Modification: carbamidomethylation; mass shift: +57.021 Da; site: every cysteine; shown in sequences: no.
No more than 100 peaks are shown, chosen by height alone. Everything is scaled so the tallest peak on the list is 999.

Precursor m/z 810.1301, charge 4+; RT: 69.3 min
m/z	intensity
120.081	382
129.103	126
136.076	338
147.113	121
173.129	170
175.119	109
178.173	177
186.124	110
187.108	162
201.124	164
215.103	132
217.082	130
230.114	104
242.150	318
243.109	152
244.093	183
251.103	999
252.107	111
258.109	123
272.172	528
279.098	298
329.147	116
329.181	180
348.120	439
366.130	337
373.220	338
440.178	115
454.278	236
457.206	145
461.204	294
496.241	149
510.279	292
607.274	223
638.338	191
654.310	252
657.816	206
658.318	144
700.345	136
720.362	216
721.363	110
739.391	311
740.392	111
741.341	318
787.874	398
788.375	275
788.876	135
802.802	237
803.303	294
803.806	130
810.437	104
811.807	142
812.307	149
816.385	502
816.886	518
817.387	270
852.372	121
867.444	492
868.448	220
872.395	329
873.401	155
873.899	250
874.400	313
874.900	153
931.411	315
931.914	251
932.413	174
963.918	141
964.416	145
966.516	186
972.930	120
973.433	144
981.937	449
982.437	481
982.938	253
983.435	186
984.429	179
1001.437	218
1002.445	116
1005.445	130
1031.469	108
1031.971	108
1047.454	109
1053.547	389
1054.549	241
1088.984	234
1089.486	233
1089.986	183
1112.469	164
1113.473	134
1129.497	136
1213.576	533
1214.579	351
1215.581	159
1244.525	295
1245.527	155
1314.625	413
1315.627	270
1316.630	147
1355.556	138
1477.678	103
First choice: DYSLQIQNVDVTDDGPYTCSVQTQHTPR, 0.99
Mods: only the fixed ones; Molecular formula: C136H209N39O51S; Theoretical neutral mass: 3236.4680 Da; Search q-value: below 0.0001
Peak labels:
251.10: a2
1213.58: y10
272.17: y2
816.89: y14++ isotope
816.39: y14++
867.44: y7
982.44: y17++ isotope
981.94: y17++
348.12: b3-H2O
1314.63: y11
787.87: y13++
1053.55: y9
1214.58: y10 isotope
373.22: y3
136.08: immonium Y
366.13: b3
242.15: int LQ
931.41: y16++
874.40: y15++ isotope
739.39: y6
279.10: b2
461.20: b4-H2O
510.28: y4
788.38: y13++ isotope
1315.63: y11 isotope
817.39: y14++ 2nd isotope
982.94: y17++ 2nd isotope
931.91: y16++ isotope
873.90: y15++
1054.55: y9 isotope
1088.98: y19++
1089.49: y19++ isotope
607.27: b5
868.45: y7 isotope
720.36: b6
657.82: y11++
638.34: y5
966.52: y8
983.44: y17++ 3rd isotope
1089.99: y19++ 2nd isotope
329.18: int SLQ
932.41: y16++ 2nd isotope
173.13: int SL-CO
201.12: int SL
187.11: int SV
1215.58: y10 2nd isotope
874.90: y15++ 2nd isotope
243.11: int QN
1316.63: y11 2nd isotope
457.21: int QNVD
658.32: y11++ isotope
973.43: y17-H2O++ isotope
788.88: y13++ 2nd isotope
215.10: int VD
217.08: int TD
972.93: y17-H2O++
329.15: int NVD
252.11: a2 isotope
740.39: y6 isotope
721.36: b6 isotope
175.12: y1
1031.97: y18++ isotope
1031.47: y18++
230.11: int QT
1477.68: y12
Probable second peptide in the scan: MTVAHMWFDNQIHEADTTEDQSGTSFDK (4+, m/z 811.10): y1 147.11, y4 496.24, y6 654.31, y7 741.34, y9 984.43, y10 1113.47

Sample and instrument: Proteins reduced (DTT), alkylated (iodoacetamide), trypsin digested twice, desalted on C18/HLB; intact glycopeptides enriched by Oasis MAX and/or ZIC-HILIC in different orders; some treated with exoglycosidases; LC-MS/MS on Orbitrap Fusion Lumos with stepped collision energy. Experimental condition: organism: Mus musculus; material: brain; treatment: untreated; extract: MAX glycopeptide enrichment. Proteolysis was carried out with trypsin. The instrument in this experiment was Orbitrap Fusion Lumos; ions were fragmented by HCD.